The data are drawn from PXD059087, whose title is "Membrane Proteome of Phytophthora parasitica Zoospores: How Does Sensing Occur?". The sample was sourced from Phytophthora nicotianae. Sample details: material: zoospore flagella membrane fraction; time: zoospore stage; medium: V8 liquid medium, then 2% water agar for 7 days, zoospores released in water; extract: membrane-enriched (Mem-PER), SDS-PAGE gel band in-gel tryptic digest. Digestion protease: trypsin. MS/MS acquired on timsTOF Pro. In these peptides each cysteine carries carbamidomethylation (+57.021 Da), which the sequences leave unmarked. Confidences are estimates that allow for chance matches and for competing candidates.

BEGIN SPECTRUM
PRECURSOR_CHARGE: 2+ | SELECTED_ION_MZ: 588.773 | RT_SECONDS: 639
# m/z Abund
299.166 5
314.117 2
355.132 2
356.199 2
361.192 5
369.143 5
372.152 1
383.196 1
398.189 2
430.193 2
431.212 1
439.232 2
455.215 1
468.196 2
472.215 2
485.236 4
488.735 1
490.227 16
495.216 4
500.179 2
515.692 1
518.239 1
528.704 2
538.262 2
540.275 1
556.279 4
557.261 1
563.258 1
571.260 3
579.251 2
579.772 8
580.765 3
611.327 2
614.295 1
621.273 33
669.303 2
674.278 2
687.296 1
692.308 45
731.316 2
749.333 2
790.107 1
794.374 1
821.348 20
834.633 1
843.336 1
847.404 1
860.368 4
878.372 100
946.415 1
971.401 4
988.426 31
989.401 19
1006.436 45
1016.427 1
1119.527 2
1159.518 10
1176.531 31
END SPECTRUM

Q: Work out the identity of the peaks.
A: {"y8": 878.372, "y9": 1006.436, "y6": 692.308, "y5": 621.273, "y9-H2O": 988.426, "y7": 821.348, "y9-NH3": 989.401, "y4": 490.227, "p-H2O 2+": 579.772, "b3": 299.166, "y3": 361.192, "y8-H2O": 860.368, "b5": 485.236, "y9-NH3 2+": 495.216, "b6": 556.279, "b6-H2O": 538.262, "y10": 1119.527, "y4-H2O": 472.215, "b4": 356.199, "b7-H2O": 669.303}

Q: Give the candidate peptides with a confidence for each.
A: GLQGEAMEGRE
P(correct): 99%